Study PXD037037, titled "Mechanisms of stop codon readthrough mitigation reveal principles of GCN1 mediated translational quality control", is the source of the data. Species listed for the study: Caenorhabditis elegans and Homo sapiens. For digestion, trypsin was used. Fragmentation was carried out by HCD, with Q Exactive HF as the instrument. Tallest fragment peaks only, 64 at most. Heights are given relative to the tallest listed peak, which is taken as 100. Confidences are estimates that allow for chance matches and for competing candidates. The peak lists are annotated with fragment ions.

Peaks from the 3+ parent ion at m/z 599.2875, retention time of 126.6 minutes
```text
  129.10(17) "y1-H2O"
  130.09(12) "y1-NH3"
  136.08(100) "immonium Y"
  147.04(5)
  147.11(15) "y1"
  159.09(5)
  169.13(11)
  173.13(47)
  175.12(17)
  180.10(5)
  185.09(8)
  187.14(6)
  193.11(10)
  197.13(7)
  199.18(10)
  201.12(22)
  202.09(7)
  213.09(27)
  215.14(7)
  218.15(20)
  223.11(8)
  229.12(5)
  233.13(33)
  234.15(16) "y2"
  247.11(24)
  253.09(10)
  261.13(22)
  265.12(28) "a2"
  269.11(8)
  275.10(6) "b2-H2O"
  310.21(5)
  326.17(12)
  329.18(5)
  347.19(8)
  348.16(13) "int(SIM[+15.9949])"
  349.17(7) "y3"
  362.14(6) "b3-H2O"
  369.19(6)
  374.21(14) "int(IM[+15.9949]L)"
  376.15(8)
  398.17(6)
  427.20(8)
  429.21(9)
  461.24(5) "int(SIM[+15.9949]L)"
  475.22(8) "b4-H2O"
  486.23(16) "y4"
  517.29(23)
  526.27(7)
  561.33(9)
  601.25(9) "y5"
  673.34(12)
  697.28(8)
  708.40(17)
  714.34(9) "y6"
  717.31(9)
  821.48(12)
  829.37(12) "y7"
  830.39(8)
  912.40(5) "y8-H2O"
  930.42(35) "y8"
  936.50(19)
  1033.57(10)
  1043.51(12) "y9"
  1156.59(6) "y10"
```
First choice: EYSIM[+15.9949]LITDLDHDSK [0.99]
Calculated mass: 1794.8346 Da | Explained intensity: 40% | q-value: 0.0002 | Protein match: Apyrase apy-1 (apy-1, Q19202) | Protein positions: 56-70 | Residues the ladder does not order: E1-M5
Probably mixed in: YPDLFTIEAK, 2+, precursor 598.82. Ions: 218.15: y2, 261.13: b2, 347.19: y3, 376.15: b3, 708.40: y6, 821.48: y7, 936.50: y8